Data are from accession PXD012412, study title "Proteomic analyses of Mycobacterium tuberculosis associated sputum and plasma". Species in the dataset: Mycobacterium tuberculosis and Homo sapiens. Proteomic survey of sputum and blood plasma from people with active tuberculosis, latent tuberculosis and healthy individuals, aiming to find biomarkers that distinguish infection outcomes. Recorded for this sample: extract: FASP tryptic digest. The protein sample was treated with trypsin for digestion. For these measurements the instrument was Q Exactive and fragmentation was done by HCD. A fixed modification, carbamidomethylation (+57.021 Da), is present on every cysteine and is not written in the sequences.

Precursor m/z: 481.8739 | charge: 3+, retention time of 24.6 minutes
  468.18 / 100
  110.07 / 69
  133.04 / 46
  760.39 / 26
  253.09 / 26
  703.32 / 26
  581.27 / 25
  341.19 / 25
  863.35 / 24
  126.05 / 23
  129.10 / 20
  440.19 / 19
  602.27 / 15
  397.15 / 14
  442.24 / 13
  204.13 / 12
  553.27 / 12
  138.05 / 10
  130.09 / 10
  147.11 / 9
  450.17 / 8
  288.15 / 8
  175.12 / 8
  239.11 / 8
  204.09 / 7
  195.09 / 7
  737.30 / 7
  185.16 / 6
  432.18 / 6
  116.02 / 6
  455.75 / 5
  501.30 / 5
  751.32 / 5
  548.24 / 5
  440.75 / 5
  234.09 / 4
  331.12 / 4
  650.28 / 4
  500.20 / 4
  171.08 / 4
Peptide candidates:
  HDSGAICTCTHGK, 0.99
Monoisotopic mass: 1442.6031 Da; Mass error: -2.2 ppm; Backbone bonds with an ion: 10 of 12; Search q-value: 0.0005; Protein match: Mucin-5AC (MUC5AC, P98088); Termini: one end was not made by the enzyme; Residues whose order the peaks leave open: H1-D2, S3-G4
Fragment ions:
  110.07 imm H
  129.10 y1-H2O
  130.09 y1-NH3
  133.04 imm C(cam)
  147.11 y1
  195.09 internal-HG
  204.13 y2
  239.11 internal-TH
  253.09 b2
  331.12 internal-DSGA
  341.19 y3
  397.15 b4
  432.18 y7²⁺
  440.19 a5
  442.24 y4
  450.17 b5-H2O
  468.18 b5
  500.20 internal-TCTH
  553.27 a6
  581.27 b6
  602.27 y5
  703.32 y6
  863.35 y7